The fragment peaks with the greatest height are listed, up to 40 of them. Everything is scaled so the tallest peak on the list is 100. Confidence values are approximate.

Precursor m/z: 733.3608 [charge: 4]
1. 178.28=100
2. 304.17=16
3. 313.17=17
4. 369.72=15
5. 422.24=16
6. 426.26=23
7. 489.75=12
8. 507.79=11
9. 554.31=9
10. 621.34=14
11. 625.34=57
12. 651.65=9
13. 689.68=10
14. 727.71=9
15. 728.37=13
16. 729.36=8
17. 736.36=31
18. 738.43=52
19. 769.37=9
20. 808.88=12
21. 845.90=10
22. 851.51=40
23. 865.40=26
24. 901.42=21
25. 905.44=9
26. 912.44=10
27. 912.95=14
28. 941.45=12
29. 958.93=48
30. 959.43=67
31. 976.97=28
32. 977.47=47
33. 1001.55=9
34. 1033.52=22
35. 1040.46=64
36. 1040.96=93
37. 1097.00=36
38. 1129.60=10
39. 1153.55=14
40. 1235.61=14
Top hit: RPAQTAILYDWENHWALEDAQGFAK
Certainty: almost certain, 99%
Modified residues: none
Theoretical neutral mass: 2929.4147 Da
Error: -0.2 ppm
Matched intensity: 80%
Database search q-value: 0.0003
Observed mass: 2929.414 Da
Peak assignments:
1040.96,y17^2+ 13C
959.43,y16^2+ 13C
1040.46,y17^2+
625.34,b6
738.43,b7
958.93,y16^2+
977.47,prec^3+
851.51,b8
1097.00,y18^2+
736.36,y7
976.97,b16^2+
865.40,y8
426.26,b8^2+
1033.52,b17^2+
901.42,y15^2+
313.17,b6^2+
304.17,b6-18^2+
422.24,y4
369.72,b7^2+
1235.61,y11
621.34,y6
1153.55,y19^2+
489.75,y9^2+
941.45,b15^2+
507.79,b9^2+
1129.60,b10
651.65,b16^3+
769.37,y19^3+
554.31,b5

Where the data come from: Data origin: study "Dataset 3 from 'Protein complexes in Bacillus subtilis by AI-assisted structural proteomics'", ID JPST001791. The sample comes from Bacillus subtilis subsp. subtilis str. 168. Recorded for this sample: strain: 168; material: cells, soluble proteome; treatment: in-cell crosslinking with DSSO; extract: crosslinked peptides enriched by cation exchange and size exclusion chromatography. The protease used was trypsin. The peptides were measured on Orbitrap Fusion Lumos.